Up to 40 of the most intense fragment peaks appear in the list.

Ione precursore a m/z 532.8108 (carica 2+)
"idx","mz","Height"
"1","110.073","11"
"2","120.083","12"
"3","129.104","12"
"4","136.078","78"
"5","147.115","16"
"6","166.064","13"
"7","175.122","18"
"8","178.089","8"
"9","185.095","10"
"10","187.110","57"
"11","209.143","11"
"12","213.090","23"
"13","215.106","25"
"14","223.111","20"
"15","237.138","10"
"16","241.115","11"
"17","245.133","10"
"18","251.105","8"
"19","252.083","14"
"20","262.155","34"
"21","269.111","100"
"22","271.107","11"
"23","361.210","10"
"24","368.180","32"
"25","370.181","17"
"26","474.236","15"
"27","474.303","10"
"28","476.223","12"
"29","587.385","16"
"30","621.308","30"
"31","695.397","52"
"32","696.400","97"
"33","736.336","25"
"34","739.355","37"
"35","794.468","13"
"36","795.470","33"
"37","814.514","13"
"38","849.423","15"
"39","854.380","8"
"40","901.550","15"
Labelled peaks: 129.104 (y1-H2O), 136.078 (imm Y), 147.115 (y1), 223.111 (a2), 251.105 (b2), 361.210 (y3), 474.303 (y4), 587.385 (y5), 814.514 (y7), 901.550 (y8)
Suggested sequence: YSNILLVDK (prob. 99%)
Elemental formula: C49H81N11O15
Precursor error: +14.7 ppm
From protein: Rqc2 homolog RqcH (fbnA, A0A1D2KVW8)
Organism: Brochothrix thermosphacta
Observed mass: 1063.607 Da
Probable second peptide in the scan: DVIDFPDSR [z=2] - 175.122 (y1), 215.106 (b2), 262.155 (y2), 474.236 (y4), 621.308 (y5), 736.336 (y6), 849.423 (y7)

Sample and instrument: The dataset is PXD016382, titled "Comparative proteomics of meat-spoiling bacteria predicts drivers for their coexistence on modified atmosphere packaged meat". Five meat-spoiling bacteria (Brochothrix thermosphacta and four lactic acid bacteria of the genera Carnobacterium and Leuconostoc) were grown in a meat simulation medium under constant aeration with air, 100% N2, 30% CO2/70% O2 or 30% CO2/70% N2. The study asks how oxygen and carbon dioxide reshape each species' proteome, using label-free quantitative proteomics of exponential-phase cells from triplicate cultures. The sample: material: bacterial cells; medium: meat simulation medium; time: exponential growth phase. Proteolysis was carried out with trypsin. Instrument: Q Exactive HF-X (fragmentation by HCD).